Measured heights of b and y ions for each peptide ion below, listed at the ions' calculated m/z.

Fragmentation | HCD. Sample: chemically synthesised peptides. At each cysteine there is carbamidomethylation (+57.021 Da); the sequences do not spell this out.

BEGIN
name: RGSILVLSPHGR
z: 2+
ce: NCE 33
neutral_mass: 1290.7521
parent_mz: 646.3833
m/e | Intensity [%] | Annotation
175.1190 | 100 | y1
232.1404 | 13 | y2
301.1619 | 8 | b3
414.2459 | 19 | b4
466.2521 | 26 | y4
527.3300 | 17 | b5
530.8167 | 24 | b10++
553.2841 | 28 | y5
559.3275 | 18 | b11++
568.3328 | 15 | y11++
626.3984 | 17 | b6
666.3682 | 27 | y6
739.4825 | 20 | b7
765.4366 | 30 | y7
826.5145 | 54 | b8
878.5207 | 33 | y8
991.6047 | 9 | y9
1060.6262 | 14 | b10
1078.6367 | 8 | y10
1117.6477 | 26 | b11
1135.6582 | 58 | y11
END

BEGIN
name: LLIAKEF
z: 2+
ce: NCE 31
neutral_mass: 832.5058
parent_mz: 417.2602
m/e | Intensity [%] | Annotation
166.0863 | 17 | y1
227.1754 | 74 | b2
295.1288 | 9 | y2
304.1761 | 6 | y5++
340.2595 | 2 | b3
423.2238 | 100 | y3
494.2609 | 80 | y4
607.3450 | 60 | y5
720.4291 | 14 | y6
END

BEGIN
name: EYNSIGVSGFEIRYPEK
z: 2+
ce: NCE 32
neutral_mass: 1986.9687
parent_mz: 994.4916
m/e | Intensity [%] | Annotation
147.1128 | 3 | y1
293.1132 | 13 | b2
373.2082 | 14 | y3
407.1561 | 11 | b3
494.1881 | 14 | b4
536.2715 | 5 | y4
541.2875 | 2 | y8++
607.2722 | 2 | b5
613.3142 | 3 | y10++
662.8484 | 2 | y11++
664.2937 | 2 | b6
691.3591 | 8 | y12++
692.3726 | 11 | y5
747.9012 | 5 | y13++
791.4172 | 5 | y14++
805.4567 | 16 | y6
848.4387 | 5 | y15++
929.9703 | 2 | y16++
934.4993 | 9 | y7
1081.5676 | 7 | y8
1138.5891 | 26 | y9
1225.6212 | 74 | y10
1324.6896 | 16 | y11
1381.7111 | 100 | y12
1452.7118 | 4 | b13
1494.7952 | 14 | y13
1581.8271 | 9 | y14
1615.7751 | 3 | b14
1695.8701 | 5 | y15
END

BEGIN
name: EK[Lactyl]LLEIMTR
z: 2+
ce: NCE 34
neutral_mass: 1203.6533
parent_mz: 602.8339
m/e | Intensity [%] | Annotation
175.1190 | 100 | y1
276.1666 | 13 | y2
330.1660 | 31 | b2
343.1920 | 7 | b5++
407.2071 | 19 | y3
443.2500 | 8 | b3
520.2912 | 36 | y4
649.3338 | 54 | y5
762.4178 | 71 | y6
875.5019 | 92 | y7
END

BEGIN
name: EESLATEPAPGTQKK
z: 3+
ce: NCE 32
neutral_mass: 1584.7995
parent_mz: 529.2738
m/e | Intensity [%] | Annotation
147.1128 | 5 | y1
259.0925 | 11 | b2
275.2078 | 3 | y2
329.6978 | 48 | y6++
346.1245 | 4 | b3
365.2163 | 4 | y7++
403.2664 | 2 | y3
413.7427 | 72 | y8++
459.2086 | 1 | b4
478.2640 | 6 | y9++
504.3140 | 3 | y4
528.7878 | 18 | y10++
530.2457 | 1 | b5
561.3355 | 7 | y5
564.3064 | 47 | y11++
620.8484 | 7 | y12++
631.2933 | 2 | b6
658.3882 | 100 | y6
664.3644 | 13 | y13++
729.4254 | 10 | y7
760.3359 | 6 | b7
826.4781 | 81 | y8
955.5208 | 6 | y9
1056.5684 | 3 | y10
1127.6055 | 2 | y11
END

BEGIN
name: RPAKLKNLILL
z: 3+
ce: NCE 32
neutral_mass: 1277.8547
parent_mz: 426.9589
m/e | Intensity [%] | Annotation
132.1019 | 31 | y1
245.1860 | 19 | y2
254.1611 | 4 | b2
325.1983 | 2 | b3
347.7398 | 3 | b6++
404.7612 | 7 | b7++
453.2932 | 14 | b4
461.3033 | 59 | b8++
517.8453 | 100 | b9++
566.3773 | 8 | b5
574.3873 | 24 | b10++
694.4722 | 8 | b6
921.5992 | 6 | b8
1034.6833 | 2 | b9
END

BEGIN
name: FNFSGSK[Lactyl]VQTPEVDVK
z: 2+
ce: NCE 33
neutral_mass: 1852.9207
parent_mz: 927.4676
m/e | Intensity [%] | Annotation
147.1128 | 16 | y1
246.1812 | 22 | y2
262.1186 | 85 | b2
361.2082 | 25 | y3
409.1870 | 13 | b3
460.2766 | 17 | y4
496.2191 | 2 | b4
534.2615 | 2 | b9++
589.3192 | 4 | y5
640.2725 | 6 | b6
686.3719 | 100 | y6
787.4196 | 33 | y7
840.3887 | 4 | b7
915.4782 | 21 | y8
939.4570 | 3 | b8
1014.5466 | 40 | y9
1067.5156 | 2 | b9
1168.5634 | 3 | b10
1214.6627 | 12 | y10
1301.6947 | 8 | y11
1358.7162 | 19 | y12
1445.7482 | 18 | y13
1592.8167 | 3 | y14
END